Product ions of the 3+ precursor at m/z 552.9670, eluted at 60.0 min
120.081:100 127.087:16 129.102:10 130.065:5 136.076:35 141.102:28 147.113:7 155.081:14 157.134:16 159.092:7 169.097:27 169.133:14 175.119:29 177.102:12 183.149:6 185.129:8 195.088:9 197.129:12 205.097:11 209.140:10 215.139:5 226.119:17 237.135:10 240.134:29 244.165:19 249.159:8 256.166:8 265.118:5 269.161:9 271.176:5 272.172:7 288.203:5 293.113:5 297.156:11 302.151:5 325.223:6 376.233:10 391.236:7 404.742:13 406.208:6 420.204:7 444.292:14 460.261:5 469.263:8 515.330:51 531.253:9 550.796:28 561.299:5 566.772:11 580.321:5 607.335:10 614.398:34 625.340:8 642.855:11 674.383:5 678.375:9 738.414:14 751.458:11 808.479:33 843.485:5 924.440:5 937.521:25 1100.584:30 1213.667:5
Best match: FGPAAIYEGHVAGVIR
Posterior probability: 99%
Other contenders: none in contention
Modified residues: none | Monoisotopic mass: 1655.8784 Da | Mass error: +0.5 ppm | Explained intensity: 78% | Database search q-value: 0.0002 | Order not shown by the fragments: F1-G2, G13-V14
Marked peaks:
* 175.119 = y1
* 288.203 = y2
* 444.292 = y4
* 515.330 = y5
* 614.398 = y6
* 751.458 = y7
* 376.233 = y7++
* 808.479 = y8
* 404.742 = y8++
* 937.521 = y9
* 469.263 = y9++
* 1100.584 = y10
* 550.796 = y10++
* 1213.667 = y11
* 607.335 = y11++
* 642.855 = y12++
* 678.375 = y13++
* 205.097 = b2
* 302.151 = b3
* 271.176 = y2-NH3
* 460.261 = y9-H2O++
* 177.102 = a2
* 127.087 = internal GP-CO
* 141.102 = internal PA-CO
* 155.081 = internal GP
* 157.134 = internal AI-CO
* 169.097 = internal PA
* 185.129 = internal AI
* 195.088 = internal GH
* 209.140 = internal HV-CO
* 226.119 = internal GPA
* 237.135 = internal HV
* 240.134 = internal PAA
* 256.166 = internal AAI
* 265.118 = internal YE-CO
* 293.113 = internal YE
* 297.156 = internal GPAA
* 120.081 = immonium F
* 136.076 = immonium Y

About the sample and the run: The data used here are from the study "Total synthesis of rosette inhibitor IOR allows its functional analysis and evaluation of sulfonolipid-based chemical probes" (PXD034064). enzyme=trypsin.